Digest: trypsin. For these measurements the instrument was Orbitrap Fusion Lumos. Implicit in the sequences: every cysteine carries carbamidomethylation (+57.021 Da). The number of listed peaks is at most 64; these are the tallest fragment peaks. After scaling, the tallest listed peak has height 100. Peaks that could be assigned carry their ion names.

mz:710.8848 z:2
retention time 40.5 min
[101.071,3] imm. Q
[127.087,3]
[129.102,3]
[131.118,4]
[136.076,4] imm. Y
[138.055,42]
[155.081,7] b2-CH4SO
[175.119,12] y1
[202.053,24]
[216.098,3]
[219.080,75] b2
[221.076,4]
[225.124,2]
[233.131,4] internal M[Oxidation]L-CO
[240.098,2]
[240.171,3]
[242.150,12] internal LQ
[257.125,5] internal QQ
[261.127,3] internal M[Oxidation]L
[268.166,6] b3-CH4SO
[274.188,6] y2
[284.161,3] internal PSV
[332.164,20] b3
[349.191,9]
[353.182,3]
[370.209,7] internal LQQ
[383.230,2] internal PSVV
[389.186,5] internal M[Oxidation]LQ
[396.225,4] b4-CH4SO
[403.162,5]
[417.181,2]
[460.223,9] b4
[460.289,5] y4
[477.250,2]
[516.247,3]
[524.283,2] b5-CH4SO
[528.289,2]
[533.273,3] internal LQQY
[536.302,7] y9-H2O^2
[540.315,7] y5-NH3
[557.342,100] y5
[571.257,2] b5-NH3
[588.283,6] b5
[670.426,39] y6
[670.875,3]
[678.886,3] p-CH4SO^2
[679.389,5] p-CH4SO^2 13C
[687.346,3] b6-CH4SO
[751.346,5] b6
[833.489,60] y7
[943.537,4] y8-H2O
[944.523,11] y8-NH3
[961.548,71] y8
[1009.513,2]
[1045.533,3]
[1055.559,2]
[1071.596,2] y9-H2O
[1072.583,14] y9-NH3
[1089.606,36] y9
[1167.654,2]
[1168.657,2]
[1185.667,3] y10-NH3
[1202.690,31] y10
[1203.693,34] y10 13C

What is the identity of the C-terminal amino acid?
R (arginine).

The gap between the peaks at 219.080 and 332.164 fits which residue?
The gap amounts to 113.084; the matching residue is leucine or isoleucine (L/I) at residue mass 113.084.

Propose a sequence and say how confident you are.
AM[Oxidation]LQQYLPSVVR, very high, 99%